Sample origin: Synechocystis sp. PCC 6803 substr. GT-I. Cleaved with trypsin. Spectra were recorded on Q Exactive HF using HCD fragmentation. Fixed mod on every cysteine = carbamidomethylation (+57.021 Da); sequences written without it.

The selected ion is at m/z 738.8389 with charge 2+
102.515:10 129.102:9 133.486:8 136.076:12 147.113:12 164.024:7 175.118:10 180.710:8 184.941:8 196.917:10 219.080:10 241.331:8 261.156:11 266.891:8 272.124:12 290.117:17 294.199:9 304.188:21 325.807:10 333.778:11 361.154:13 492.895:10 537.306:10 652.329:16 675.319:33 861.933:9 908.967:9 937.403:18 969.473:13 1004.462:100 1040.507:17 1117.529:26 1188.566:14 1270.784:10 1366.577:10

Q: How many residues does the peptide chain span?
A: A total of 13 residues.

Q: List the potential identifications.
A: STTM(+15.99)AAM(+15.99)VDYINK
Chance of being right: 99%

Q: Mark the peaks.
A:
147.113	y1 +K
261.156	y2 +N
537.306	y4 +YI
652.329	y5 +D
969.473	y8 +AM(+15.99)V
1040.507	y9 +A
129.102	y1-H2O
272.124	b3-H2O
136.076	immonium Y

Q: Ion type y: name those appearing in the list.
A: y1, y2, y4, y5, y8 and y9.

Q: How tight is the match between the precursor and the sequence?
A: Calculated m/z: 738.8391; error: -0.3 ppm.